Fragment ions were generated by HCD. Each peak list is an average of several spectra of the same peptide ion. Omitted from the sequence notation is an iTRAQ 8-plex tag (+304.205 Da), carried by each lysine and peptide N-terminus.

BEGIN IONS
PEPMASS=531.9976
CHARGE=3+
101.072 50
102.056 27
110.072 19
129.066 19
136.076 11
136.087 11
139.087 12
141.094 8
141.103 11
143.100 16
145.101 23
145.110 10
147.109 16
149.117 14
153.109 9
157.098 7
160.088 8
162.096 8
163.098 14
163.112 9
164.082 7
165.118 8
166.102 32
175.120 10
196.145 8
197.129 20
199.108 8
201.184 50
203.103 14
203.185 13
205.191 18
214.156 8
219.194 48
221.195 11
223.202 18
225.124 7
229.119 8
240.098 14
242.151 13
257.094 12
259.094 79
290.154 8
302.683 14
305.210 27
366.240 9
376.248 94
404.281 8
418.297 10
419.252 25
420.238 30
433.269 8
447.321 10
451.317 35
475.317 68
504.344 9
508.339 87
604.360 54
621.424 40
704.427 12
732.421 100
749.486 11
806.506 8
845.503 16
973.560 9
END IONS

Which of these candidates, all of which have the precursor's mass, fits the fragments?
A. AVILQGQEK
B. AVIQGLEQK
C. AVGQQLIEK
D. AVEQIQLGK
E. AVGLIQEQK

Select D (AVEQIQLGK). The b and y ions that match come to 3 for A, 3 for B, 4 for C, 10 for D and 3 for E.

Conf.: 99%
Assignments:
101.072 imm Q
102.056 imm E
305.210 cleaved tag
376.248 b1
447.321 a2
451.317 y1
475.317 b2
508.339 y2
604.360 b3
621.424 y3
704.427 a4
732.421 b4
749.486 y4
845.503 b5
973.560 b6